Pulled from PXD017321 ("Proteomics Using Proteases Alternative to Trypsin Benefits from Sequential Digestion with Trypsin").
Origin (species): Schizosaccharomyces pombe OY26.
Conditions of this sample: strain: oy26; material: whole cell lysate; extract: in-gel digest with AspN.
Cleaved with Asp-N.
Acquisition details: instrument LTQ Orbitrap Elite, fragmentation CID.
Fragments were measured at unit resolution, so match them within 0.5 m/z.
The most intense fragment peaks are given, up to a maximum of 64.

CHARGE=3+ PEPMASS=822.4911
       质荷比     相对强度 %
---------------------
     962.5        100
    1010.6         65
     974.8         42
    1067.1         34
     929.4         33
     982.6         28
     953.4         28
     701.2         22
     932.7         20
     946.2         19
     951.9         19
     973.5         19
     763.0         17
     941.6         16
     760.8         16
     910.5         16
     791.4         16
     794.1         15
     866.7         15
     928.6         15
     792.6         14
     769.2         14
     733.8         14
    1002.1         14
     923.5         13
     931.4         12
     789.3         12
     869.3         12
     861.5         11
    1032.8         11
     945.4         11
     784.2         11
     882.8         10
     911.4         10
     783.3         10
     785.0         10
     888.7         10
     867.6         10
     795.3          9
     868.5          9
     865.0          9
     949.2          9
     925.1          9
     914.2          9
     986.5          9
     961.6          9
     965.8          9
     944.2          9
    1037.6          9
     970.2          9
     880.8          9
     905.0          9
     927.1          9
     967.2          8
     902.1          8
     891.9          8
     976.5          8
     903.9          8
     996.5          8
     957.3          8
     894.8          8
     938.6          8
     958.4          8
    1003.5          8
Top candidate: DAFIASEVLIKQIPRLLGPGLSK, probability 75%; else anything else, probability 25%
Peak labels: [(1037.6, "y10"), (866.7, "y16^2"), (974.8, "y18^2 +SE"), (1010.6, "y19^2 +A"), (1067.1, "y20^2 +I")]